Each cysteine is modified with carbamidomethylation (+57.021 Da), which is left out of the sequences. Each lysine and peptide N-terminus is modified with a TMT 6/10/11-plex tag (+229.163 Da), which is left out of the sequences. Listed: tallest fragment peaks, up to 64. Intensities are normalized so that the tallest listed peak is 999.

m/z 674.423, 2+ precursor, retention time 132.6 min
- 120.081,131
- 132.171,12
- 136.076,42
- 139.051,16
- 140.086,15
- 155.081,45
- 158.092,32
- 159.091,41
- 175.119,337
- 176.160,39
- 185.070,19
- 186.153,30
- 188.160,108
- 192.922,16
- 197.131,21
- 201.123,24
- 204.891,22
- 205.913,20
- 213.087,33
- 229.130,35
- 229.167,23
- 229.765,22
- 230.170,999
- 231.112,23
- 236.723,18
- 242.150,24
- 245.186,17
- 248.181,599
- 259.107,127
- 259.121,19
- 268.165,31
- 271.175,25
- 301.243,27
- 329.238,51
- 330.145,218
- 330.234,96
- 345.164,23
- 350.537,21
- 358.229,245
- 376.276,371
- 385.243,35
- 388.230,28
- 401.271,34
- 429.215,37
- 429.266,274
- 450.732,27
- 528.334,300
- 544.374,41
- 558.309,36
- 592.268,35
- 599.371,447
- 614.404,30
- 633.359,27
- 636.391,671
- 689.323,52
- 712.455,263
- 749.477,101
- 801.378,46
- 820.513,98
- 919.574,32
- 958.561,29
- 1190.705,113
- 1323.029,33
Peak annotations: 230.17 is tag ion, 636.39 is y3, 599.37 is b4, 376.28 is y1, 528.33 is b3, 429.27 is b2, 712.46 is b5, 358.23 is b1, 749.48 is y4, 820.51 is y5, 330.23 is a1, 136.08 is immonium Y, 401.27 is a2, 919.57 is y6, 242.15 is AVA internal
Best hit: QAVALPYK, probability 99%
Theoretical neutral mass: 1346.8328 Da
Intensity explained: 59%
Cleavages seen: 6 of 7
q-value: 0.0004
Species: Homo sapiens
Precursor neutral mass: 1346.831 Da

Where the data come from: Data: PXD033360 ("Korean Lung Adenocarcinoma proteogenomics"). Sample: Homo sapiens. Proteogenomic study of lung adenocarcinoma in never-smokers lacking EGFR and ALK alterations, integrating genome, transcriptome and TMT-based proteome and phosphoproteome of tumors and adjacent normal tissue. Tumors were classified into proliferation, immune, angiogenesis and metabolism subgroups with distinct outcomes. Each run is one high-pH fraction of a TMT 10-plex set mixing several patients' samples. The sample: material: lung tissue; clinical group: never-smoker lung adenocarcinoma without EGFR or ALK alteration; extract: tryptic peptides, high-pH reversed-phase fraction, global proteome; fraction: 16. enzyme=trypsin. Acquisition details: instrument Q Exactive, fragmentation HCD.